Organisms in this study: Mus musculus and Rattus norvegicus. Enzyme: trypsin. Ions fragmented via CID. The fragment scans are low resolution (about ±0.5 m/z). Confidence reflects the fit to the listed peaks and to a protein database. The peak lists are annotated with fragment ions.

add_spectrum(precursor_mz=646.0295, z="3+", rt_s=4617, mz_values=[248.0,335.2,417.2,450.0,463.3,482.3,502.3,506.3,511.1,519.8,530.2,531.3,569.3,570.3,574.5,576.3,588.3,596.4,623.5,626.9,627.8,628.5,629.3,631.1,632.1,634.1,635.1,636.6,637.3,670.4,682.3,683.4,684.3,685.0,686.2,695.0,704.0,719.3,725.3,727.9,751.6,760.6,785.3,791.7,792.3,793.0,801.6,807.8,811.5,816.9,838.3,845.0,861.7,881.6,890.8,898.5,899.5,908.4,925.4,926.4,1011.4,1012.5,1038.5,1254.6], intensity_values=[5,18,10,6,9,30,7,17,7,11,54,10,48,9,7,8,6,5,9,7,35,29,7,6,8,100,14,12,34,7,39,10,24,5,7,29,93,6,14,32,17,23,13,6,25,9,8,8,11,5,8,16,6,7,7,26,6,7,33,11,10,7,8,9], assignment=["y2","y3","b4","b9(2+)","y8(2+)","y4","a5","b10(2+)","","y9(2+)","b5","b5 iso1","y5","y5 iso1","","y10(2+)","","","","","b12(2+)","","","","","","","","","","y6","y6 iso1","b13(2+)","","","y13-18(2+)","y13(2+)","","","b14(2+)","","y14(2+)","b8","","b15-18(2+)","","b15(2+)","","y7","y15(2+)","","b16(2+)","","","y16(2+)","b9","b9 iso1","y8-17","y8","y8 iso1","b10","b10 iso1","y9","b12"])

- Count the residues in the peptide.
  Peptide length = 18 residues.

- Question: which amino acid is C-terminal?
  Lysine [K].

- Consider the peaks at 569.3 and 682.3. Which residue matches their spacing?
  Taking the difference yields 113.0, in agreement with leucine or isoleucine (L/I), residue mass 113.1.

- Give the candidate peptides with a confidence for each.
  VGFLLPSAIINEISFSTK - 0.99

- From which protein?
  Keratin-like protein KRT222 (Krt222, Q8CCX5, Mus musculus), residues 168 to 185; the same sequence is also encoded elsewhere (other genes: 1).

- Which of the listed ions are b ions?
  b4, b5, b8, b9, b10, b12, b13, b14, b15 and b16.